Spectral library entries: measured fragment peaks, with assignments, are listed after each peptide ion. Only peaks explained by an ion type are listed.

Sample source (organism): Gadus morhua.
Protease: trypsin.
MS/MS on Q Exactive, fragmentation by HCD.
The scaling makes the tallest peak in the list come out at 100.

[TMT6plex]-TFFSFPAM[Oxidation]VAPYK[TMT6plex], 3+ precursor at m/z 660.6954
120.081[46] "imm. F"; 136.076[6] "imm. Y"; 141.102[8] "internal PA-28"; 169.097[14] "internal PA"; 230.170[42] "whole tag";
316.132[26] "internal PAM[Oxidation]"; 318.699[9] "y3^2"; 376.275[46] "y1"; 478.286[9] "b2"; 539.339[27] "y2";
625.355[14] "b3"; 636.392[100] "y3"; 694.376[24] "b4-18"; 707.429[22] "y4"; 712.387[43] "b4";
806.497[5] "y5"; 831.460[18] "a5"; 841.444[16] "b5-18"; 859.455[70] "b5"; 1027.545[20] "b7";
1174.579[5] "b8"
Confidence in the match: 99%

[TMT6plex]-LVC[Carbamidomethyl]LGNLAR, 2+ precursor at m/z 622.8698
158.093[7] "y1-17"; 175.119[24] "y1"; 230.170[100] "whole tag"; 315.259[11] "a1"; 343.254[17] "b1";
442.323[8] "b2"; 602.354[9] "b3"; 772.459[7] "b5"; 803.420[8] "y7"; 886.502[17] "b6";
902.489[12] "y8"
Confidence in the match: 99%

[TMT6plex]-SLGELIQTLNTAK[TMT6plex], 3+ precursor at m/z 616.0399
230.170[26] "whole tag"; 376.275[42] "y1"; 430.286[5] "b2"; 447.312[32] "y2"; 487.307[6] "b3";
548.360[25] "y3"; 607.372[8] "y9-17^2"; 644.393[9] "y4-18"; 645.375[12] "y4-17"; 662.403[41] "y4";
701.439[11] "a5"; 729.434[100] "b5"; 775.487[10] "y5"; 814.523[5] "a6"; 842.518[44] "b6";
876.534[9] "y6"; 970.578[10] "b7"; 1053.614[8] "b8-18"
Confidence in the match: 99%

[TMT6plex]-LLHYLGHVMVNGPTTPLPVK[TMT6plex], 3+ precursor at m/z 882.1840
110.071[37] "imm. H"; 136.076[10] "imm. Y"; 230.170[49] "whole tag"; 343.254[10] "b1"; 376.275[39] "y1";
456.337[10] "b2"; 463.786[9] "b6^2"; 532.315[69] "b7^2"; 572.396[100] "y3"; 581.849[45] "b8^2";
593.396[21] "b3"; 647.369[19] "b9^2"; 756.459[21] "b4"; 782.533[61] "y5"; 869.543[17] "b5";
926.564[30] "b6"; 1063.623[9] "b7"; 1081.682[8] "y8"; 1162.691[9] "b8"
Confidence in the match: 99%

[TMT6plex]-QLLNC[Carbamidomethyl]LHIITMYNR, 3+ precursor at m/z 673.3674
110.071[100] "imm. H"; 133.043[15] "imm. C(cam)"; 136.076[13] "imm. Y"; 175.119[15] "y1"; 223.155[15] "internal LH-28";
230.170[26] "whole tag"; 251.150[10] "internal LH"; 272.135[10] "y2-17"; 358.227[16] "b1"; 435.197[5] "y3-17";
471.312[31] "b2"; 554.810[18] "b7^2"; 583.265[7] "y4"; 584.396[28] "b3"; 684.312[24] "y5";
698.439[36] "b4"; 797.397[62] "y6"; 830.475[16] "a5"; 858.470[44] "b5"; 910.481[41] "y7";
943.558[9] "a6"; 971.553[32] "b6"; 1047.539[21] "y8"
Confidence in the match: 99%